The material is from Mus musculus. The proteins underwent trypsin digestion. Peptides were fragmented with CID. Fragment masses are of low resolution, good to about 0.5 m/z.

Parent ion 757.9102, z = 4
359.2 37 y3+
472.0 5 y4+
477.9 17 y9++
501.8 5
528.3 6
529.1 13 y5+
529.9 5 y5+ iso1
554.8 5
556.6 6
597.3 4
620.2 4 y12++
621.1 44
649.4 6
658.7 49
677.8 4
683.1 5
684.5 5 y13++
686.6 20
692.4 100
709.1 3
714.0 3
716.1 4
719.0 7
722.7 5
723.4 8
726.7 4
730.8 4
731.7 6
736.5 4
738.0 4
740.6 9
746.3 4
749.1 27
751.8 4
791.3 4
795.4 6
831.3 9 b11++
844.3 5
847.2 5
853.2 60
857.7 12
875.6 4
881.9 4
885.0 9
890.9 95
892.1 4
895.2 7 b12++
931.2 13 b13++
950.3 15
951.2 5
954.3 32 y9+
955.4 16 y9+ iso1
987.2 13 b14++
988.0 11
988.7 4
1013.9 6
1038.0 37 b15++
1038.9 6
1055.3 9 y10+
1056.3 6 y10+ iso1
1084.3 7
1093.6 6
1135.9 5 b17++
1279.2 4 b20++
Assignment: [TMT6plex]-K[TMT6plex]EELVSSEDDAQALTPVTQGLPSR, 0.99
Elemental formula: C124[13C]8H220N32[15N]2O46 | Explained intensity: 28% | Bond coverage: 9 of 23 | Protein: E3 ubiquitin-protein ligase BRE1B (Rnf40, Q3U319) | Position in protein: 579-602 | Observed mass: 3027.612 Da